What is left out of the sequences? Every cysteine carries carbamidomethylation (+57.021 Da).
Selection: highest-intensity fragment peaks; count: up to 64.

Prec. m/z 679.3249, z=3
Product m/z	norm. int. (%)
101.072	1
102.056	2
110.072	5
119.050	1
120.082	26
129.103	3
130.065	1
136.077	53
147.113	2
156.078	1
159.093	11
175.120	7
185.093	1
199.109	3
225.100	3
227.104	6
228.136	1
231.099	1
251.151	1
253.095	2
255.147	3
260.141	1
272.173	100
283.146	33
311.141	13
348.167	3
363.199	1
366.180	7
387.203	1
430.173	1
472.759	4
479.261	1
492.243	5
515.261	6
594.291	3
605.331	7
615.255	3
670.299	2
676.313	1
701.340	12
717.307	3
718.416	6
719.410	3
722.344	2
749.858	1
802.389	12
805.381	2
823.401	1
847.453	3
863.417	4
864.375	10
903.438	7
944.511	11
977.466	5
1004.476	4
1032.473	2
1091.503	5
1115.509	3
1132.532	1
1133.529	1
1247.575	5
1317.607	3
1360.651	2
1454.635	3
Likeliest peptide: YFLN[+0.9840]HIDQTTTWQDPR
Confidence: secure, 99%
Chemical formula: C92H130N24O29 | Calculated monoisotopic mass: 2034.9436 Da | Precursor mass error: +4.6 ppm | Matched intensity: 76% | From protein: Transcriptional coactivator YAP1 (YAP1, P46937)
Assigned peaks: 175.120 is y1 | 272.173 is y2 | 387.203 is y3 | 515.261 is y4 | 701.340 is y5 | 802.389 is y6 | 903.438 is y7 | 1004.476 is y8 | 1132.532 is y9 | 1247.575 is y10 | 1360.651 is y11 | 863.417 is y14++ | 311.141 is b2 | 676.313 is b5 | 1032.473 is b8 | 1133.529 is b9 | 255.147 is y2-NH3 | 1115.509 is b9-H2O | 1317.607 is b11-H2O | 283.146 is a2 | 225.100 is N[+0.9840]H-CO internal | 251.151 is HI internal | 253.095 is N[+0.9840]H internal | 366.180 is LN[+0.9840]H internal | 430.173 is WQD internal | 479.261 is LN[+0.9840]HI internal | 101.072 is imm. Q | 110.072 is imm. H | 120.082 is imm. F | 136.077 is imm. Y | 159.093 is imm. W

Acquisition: The sample material stems from Homo sapiens. Digested with trypsin. Fragmentation used: HCD.